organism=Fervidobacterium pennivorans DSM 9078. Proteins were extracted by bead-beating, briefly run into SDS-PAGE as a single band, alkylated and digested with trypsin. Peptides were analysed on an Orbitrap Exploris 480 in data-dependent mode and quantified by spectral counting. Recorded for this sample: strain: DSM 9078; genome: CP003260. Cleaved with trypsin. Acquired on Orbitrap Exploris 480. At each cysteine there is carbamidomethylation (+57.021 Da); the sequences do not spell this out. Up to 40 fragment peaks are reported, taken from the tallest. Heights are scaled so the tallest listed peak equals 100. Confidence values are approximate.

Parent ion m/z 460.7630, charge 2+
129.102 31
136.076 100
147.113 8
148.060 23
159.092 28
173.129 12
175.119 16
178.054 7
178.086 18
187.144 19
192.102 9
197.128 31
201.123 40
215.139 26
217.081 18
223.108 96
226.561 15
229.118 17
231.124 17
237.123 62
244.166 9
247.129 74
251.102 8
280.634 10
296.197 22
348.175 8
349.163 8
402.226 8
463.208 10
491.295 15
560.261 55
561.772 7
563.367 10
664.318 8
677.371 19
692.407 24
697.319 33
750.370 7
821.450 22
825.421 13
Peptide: VEEFLKR
Estimated confidence: 90%
Molecular formula: C42H69N11O12 | Monoisotopic mass: 919.5127 Da | Precursor mass error: -1.4 ppm | Share of listed intensity explained: 14% | Observed mass: 919.511 Da
Ions assigned: 201.12: a(2); 692.41: y(5); 821.45: y(6); 229.12: b(2); 175.12: y(1); 563.37: y(4); 402.23: y(6)-H2O++